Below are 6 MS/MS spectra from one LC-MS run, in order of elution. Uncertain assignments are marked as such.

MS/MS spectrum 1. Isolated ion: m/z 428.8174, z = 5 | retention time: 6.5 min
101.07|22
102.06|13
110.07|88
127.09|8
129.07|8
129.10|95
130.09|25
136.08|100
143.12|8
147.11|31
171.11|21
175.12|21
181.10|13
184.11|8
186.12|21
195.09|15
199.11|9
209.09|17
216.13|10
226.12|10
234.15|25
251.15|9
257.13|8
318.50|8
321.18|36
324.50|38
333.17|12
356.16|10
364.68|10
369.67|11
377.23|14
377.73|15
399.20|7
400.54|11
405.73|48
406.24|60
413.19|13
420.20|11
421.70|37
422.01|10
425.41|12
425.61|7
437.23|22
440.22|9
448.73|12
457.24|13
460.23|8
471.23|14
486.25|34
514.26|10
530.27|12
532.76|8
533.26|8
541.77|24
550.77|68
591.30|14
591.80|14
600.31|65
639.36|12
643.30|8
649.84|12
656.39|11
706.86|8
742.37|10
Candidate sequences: {"NKGHYQNVVEVREEHSSK": "99%"}
Precursor neutral mass: 2139.051 Da
Peak labels:
101.07|22 <imm. Q>
102.06|13 <imm. E>
110.07|88 <imm. H>
127.09|8 <none>
129.07|8 <none>
129.10|95 <y1-H2O>
130.09|25 <y1-NH3>
136.08|100 <imm. Y>
143.12|8 <none>
147.11|31 <y1>
171.11|21 <none>
175.12|21 <none>
181.10|13 <none>
184.11|8 <none>
186.12|21 <internal KG>
195.09|15 <internal GH>
199.11|9 <none>
209.09|17 <none>
216.13|10 <y2-H2O>
226.12|10 <b2-NH3>
234.15|25 <y2>
251.15|9 <none>
257.13|8 <none>
318.50|8 <none>
321.18|36 <y3>
324.50|38 <y8³⁺>
333.17|12 <none>
356.16|10 <b6-NH3²⁺>
364.68|10 <b6²⁺>
369.67|11 <none>
377.23|14 <none>
377.73|15 <none>
399.20|7 <none>
400.54|11 <y10³⁺>
405.73|48 <none>
406.24|60 <none>
413.19|13 <b7-NH3²⁺>
420.20|11 <b4-NH3>
421.70|37 <b7²⁺>
422.01|10 <none>
425.41|12 <prec-NH3⁵⁺>
425.61|7 <prec-NH3⁵⁺+i>
437.23|22 <b4>
440.22|9 <none>
448.73|12 <none>
457.24|13 <none>
460.23|8 <none>
471.23|14 <b8²⁺>
486.25|34 <y8²⁺>
514.26|10 <y13³⁺>
530.27|12 <none>
532.76|8 <none>
533.26|8 <none>
541.77|24 <y9-H2O²⁺>
550.77|68 <y9²⁺>
591.30|14 <y10-H2O²⁺>
591.80|14 <y10-H2O²⁺+i>
600.31|65 <y10²⁺>
639.36|12 <none>
643.30|8 <none>
649.84|12 <y11²⁺>
656.39|11 <none>
706.86|8 <y12²⁺>
742.37|10 <none>

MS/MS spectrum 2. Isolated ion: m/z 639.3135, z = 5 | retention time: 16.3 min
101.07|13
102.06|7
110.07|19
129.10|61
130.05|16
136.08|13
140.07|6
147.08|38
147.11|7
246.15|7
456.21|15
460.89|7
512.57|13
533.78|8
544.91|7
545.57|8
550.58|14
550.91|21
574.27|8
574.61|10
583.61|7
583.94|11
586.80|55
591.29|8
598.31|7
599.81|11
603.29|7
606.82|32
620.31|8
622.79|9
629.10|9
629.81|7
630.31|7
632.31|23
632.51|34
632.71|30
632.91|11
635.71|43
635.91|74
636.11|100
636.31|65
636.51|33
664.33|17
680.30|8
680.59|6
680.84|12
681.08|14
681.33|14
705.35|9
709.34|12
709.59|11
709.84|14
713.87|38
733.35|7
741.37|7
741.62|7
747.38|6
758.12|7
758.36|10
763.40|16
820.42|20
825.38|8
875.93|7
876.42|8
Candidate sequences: {"ETKN[Deamidated]SHQNKGHYQNVVDVREEHSSKLQ": "25%", "ETKNSHQN[Deamidated]KGHYQNVVDVREEHSSKLQ": "15%", "ETKNSHQNKGHYQ[Deamidated]NVVDVREEHSSKLQ": "10%"}
Precursor neutral mass: 3191.531 Da
Peak labels (first sequence):
101.07|13 <imm. Q>
102.06|7 <a1>
110.07|19 <imm. H>
129.10|61 <none>
130.05|16 <y1-NH3>
136.08|13 <imm. Y>
140.07|6 <none>
147.08|38 <y1>
147.11|7 <none>
246.15|7 <none>
456.21|15 <b4-H2O>
460.89|7 <none>
512.57|13 <none>
533.78|8 <none>
544.91|7 <none>
545.57|8 <none>
550.58|14 <none>
550.91|21 <none>
574.27|8 <none>
574.61|10 <none>
583.61|7 <none>
583.94|11 <none>
586.80|55 <none>
591.29|8 <none>
598.31|7 <y10-NH3²⁺>
599.81|11 <none>
603.29|7 <none>
606.82|32 <y10²⁺>
620.31|8 <none>
622.79|9 <b11-H2O²⁺>
629.10|9 <none>
629.81|7 <none>
630.31|7 <none>
632.31|23 <none>
632.51|34 <none>
632.71|30 <none>
632.91|11 <none>
635.71|43 <prec-H2O⁵⁺>
635.91|74 <prec-NH3⁵⁺>
636.11|100 <prec-NH3⁵⁺+i>
636.31|65 <prec-NH3⁵⁺+2i>
636.51|33 <prec-NH3⁵⁺+3i>
664.33|17 <y11²⁺>
680.30|8 <b6-H2O>
680.59|6 <none>
680.84|12 <none>
681.08|14 <none>
681.33|14 <none>
705.35|9 <y12-NH3²⁺>
709.34|12 <none>
709.59|11 <none>
709.84|14 <none>
713.87|38 <y12²⁺>
733.35|7 <none>
741.37|7 <none>
741.62|7 <none>
747.38|6 <none>
758.12|7 <none>
758.36|10 <none>
763.40|16 <y13²⁺>
820.42|20 <y14²⁺>
825.38|8 <b14-H2O²⁺>
875.93|7 <y15-NH3²⁺>
876.42|8 <none>

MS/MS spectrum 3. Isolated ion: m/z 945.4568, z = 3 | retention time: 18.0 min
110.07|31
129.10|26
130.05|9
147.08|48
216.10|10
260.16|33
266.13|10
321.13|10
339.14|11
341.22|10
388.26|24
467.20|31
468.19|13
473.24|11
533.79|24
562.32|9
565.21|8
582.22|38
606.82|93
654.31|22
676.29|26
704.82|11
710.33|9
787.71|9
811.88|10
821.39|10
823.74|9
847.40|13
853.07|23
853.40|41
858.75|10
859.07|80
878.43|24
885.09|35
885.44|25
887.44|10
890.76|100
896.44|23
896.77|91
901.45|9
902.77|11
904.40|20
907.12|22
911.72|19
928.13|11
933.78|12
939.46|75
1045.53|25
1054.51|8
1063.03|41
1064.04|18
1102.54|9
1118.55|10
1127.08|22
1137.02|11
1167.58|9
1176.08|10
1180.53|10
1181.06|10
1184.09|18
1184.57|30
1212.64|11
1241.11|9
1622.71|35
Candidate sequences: {"NSHQN[Deamidated]KGHYQNVVDVREEHSSKLQ": "75%", "NSHQ[Deamidated]NKGHYQNVVDVREEHSSKLQ": "20%"}
Precursor neutral mass: 2833.349 Da
Peak labels (first sequence):
110.07|31 <imm. H>
129.10|26 <none>
130.05|9 <y1-NH3>
147.08|48 <y1>
216.10|10 <none>
260.16|33 <y2>
266.13|10 <internal HQ>
321.13|10 <b3-H2O>
339.14|11 <b3>
341.22|10 <none>
388.26|24 <y3>
467.20|31 <b4>
468.19|13 <none>
473.24|11 <none>
533.79|24 <none>
562.32|9 <y5>
565.21|8 <b5-NH3>
582.22|38 <b5>
606.82|93 <y10²⁺>
654.31|22 <none>
676.29|26 <none>
704.82|11 <b12²⁺>
710.33|9 <b6>
787.71|9 <none>
811.88|10 <b14²⁺>
821.39|10 <none>
823.74|9 <none>
847.40|13 <none>
853.07|23 <none>
853.40|41 <none>
858.75|10 <none>
859.07|80 <none>
878.43|24 <y22³⁺>
885.09|35 <none>
885.44|25 <none>
887.44|10 <none>
890.76|100 <none>
896.44|23 <none>
896.77|91 <none>
901.45|9 <none>
902.77|11 <none>
904.40|20 <b8>
907.12|22 <none>
911.72|19 <none>
928.13|11 <none>
933.78|12 <none>
939.46|75 <b16²⁺>
1045.53|25 <none>
1054.51|8 <y18-NH3²⁺>
1063.03|41 <y18²⁺>
1064.04|18 <none>
1102.54|9 <none>
1118.55|10 <y19-NH3²⁺>
1127.08|22 <y19²⁺>
1137.02|11 <b19²⁺>
1167.58|9 <none>
1176.08|10 <y20-NH3²⁺>
1180.53|10 <b20²⁺>
1181.06|10 <none>
1184.09|18 <none>
1184.57|30 <y20²⁺>
1212.64|11 <y10>
1241.11|9 <none>
1622.71|35 <b14>

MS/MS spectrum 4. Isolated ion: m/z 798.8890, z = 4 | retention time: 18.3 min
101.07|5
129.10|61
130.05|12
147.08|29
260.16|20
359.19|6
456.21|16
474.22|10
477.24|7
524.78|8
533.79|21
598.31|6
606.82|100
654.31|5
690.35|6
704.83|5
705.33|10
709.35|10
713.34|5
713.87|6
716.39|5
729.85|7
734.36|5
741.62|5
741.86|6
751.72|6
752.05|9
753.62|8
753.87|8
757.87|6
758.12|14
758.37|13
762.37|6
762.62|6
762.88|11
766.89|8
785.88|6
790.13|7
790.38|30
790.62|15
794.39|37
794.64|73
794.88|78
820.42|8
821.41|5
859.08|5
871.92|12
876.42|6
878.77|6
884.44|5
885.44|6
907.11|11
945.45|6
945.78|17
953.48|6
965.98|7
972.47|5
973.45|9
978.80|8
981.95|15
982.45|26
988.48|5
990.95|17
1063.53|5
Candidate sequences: {"ETKN[Deamidated]SHQNKGHYQNVVDVREEHSSKLQ": "70%", "ETKNSHQN[Deamidated]KGHYQNVVDVREEHSSKLQ": "10%", "ETKNSHQ[Deamidated]NKGHYQNVVDVREEHSSKLQ": "5%"}
Precursor neutral mass: 3191.527 Da
Peak labels (first sequence):
101.07|5 <imm. Q>
129.10|61 <none>
130.05|12 <y1-NH3>
147.08|29 <y1>
260.16|20 <y2>
359.19|6 <b3>
456.21|16 <b4-H2O>
474.22|10 <b4>
477.24|7 <none>
524.78|8 <none>
533.79|21 <none>
598.31|6 <y10-NH3²⁺>
606.82|100 <y10²⁺>
654.31|5 <none>
690.35|6 <none>
704.83|5 <none>
705.33|10 <none>
709.35|10 <none>
713.34|5 <none>
713.87|6 <y12²⁺>
716.39|5 <none>
729.85|7 <none>
734.36|5 <none>
741.62|5 <none>
741.86|6 <none>
751.72|6 <y19³⁺>
752.05|9 <y19³⁺+i>
753.62|8 <none>
753.87|8 <none>
757.87|6 <none>
758.12|14 <none>
758.37|13 <none>
762.37|6 <none>
762.62|6 <none>
762.88|11 <none>
766.89|8 <none>
785.88|6 <none>
790.13|7 <none>
790.38|30 <none>
790.62|15 <none>
794.39|37 <prec-H2O⁴⁺>
794.64|73 <prec-NH3⁴⁺>
794.88|78 <prec-NH3⁴⁺+i>
820.42|8 <y14²⁺>
821.41|5 <none>
859.08|5 <none>
871.92|12 <none>
876.42|6 <none>
878.77|6 <none>
884.44|5 <y15²⁺>
885.44|6 <none>
907.11|11 <y23³⁺>
945.45|6 <y24³⁺>
945.78|17 <y24³⁺+i>
953.48|6 <none>
965.98|7 <y16²⁺>
972.47|5 <none>
973.45|9 <none>
978.80|8 <none>
981.95|15 <b17-H2O²⁺>
982.45|26 <b17-NH3²⁺>
988.48|5 <none>
990.95|17 <b17²⁺>
1063.53|5 <none>

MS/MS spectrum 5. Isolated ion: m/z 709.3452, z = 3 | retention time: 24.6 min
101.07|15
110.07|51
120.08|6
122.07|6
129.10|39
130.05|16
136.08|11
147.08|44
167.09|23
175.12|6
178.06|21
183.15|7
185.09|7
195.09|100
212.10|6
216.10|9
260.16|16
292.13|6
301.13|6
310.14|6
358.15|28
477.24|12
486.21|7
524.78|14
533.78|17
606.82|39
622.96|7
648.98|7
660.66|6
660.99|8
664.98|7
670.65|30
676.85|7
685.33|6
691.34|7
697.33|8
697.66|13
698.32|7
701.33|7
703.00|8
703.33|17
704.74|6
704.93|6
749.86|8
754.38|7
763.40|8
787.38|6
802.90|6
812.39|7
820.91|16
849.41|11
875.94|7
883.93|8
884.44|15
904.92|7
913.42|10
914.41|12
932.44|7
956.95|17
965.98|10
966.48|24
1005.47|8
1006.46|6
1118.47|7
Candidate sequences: {"GHYQN[Deamidated]VVDVREEHSSKLQ": "90%"}
Precursor neutral mass: 2125.014 Da
Peak labels:
101.07|15 <imm. Q>
110.07|51 <imm. H>
120.08|6 <none>
122.07|6 <none>
129.10|39 <none>
130.05|16 <y1-NH3>
136.08|11 <imm. Y>
147.08|44 <y1>
167.09|23 <a2>
175.12|6 <none>
178.06|21 <none>
183.15|7 <none>
185.09|7 <none>
195.09|100 <b2>
212.10|6 <none>
216.10|9 <none>
260.16|16 <y2>
292.13|6 <internal YQ>
301.13|6 <internal HY>
310.14|6 <none>
358.15|28 <b3>
477.24|12 <none>
486.21|7 <b4>
524.78|14 <none>
533.78|17 <none>
606.82|39 <y10²⁺>
622.96|7 <none>
648.98|7 <none>
660.66|6 <none>
660.99|8 <none>
664.98|7 <none>
670.65|30 <none>
676.85|7 <none>
685.33|6 <none>
691.34|7 <none>
697.33|8 <none>
697.66|13 <none>
698.32|7 <none>
701.33|7 <none>
703.00|8 <none>
703.33|17 <none>
704.74|6 <none>
704.93|6 <none>
749.86|8 <none>
754.38|7 <none>
763.40|8 <y13²⁺>
787.38|6 <none>
802.90|6 <none>
812.39|7 <y14-NH3²⁺>
820.91|16 <y14²⁺>
849.41|11 <none>
875.94|7 <y15-H2O²⁺>
883.93|8 <none>
884.44|15 <none>
904.92|7 <none>
913.42|10 <none>
914.41|12 <none>
932.44|7 <none>
956.95|17 <none>
965.98|10 <none>
966.48|24 <y16²⁺>
1005.47|8 <none>
1006.46|6 <none>
1118.47|7 <none>

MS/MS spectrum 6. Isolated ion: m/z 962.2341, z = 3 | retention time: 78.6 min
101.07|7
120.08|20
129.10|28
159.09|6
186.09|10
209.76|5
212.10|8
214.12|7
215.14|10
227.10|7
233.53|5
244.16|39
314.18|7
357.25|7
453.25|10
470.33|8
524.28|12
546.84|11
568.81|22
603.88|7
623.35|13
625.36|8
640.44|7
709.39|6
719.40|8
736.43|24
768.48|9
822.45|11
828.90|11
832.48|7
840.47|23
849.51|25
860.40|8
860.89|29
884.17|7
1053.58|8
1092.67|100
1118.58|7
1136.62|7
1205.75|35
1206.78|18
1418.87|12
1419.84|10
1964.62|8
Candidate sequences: {"EELNKLLGGVTIAQGGVLPNIQAVLLPK": "90%"}
Precursor neutral mass: 2883.680 Da
Peak labels:
101.07|7 <imm. Q>
120.08|20 <none>
129.10|28 <y1-H2O>
159.09|6 <none>
186.09|10 <internal QG>
209.76|5 <none>
212.10|8 <internal PN>
214.12|7 <internal GGV>
215.14|10 <internal TI>
227.10|7 <none>
233.53|5 <none>
244.16|39 <y2>
314.18|7 <none>
357.25|7 <y3>
453.25|10 <none>
470.33|8 <y4>
524.28|12 <internal PNIQA>
546.84|11 <y10²⁺>
568.81|22 <b11-H2O²⁺>
603.88|7 <none>
623.35|13 <internal PNIQAV>
625.36|8 <b12-H2O²⁺>
640.44|7 <y6>
709.39|6 <b6-H2O>
719.40|8 <none>
736.43|24 <none>
768.48|9 <y7>
822.45|11 <b7-H2O>
828.90|11 <none>
832.48|7 <none>
840.47|23 <b7>
849.51|25 <none>
860.40|8 <none>
860.89|29 <none>
884.17|7 <none>
1053.58|8 <b10>
1092.67|100 <y10>
1118.58|7 <none>
1136.62|7 <b11-H2O>
1205.75|35 <y11>
1206.78|18 <none>
1418.87|12 <y14>
1419.84|10 <none>
1964.62|8 <none>

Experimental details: The origin of the sample is Homo sapiens. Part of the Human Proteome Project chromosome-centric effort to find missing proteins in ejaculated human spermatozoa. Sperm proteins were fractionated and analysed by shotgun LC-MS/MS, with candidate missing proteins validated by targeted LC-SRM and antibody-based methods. The sample: material: ejaculated spermatozoa. Fragmentation | HCD.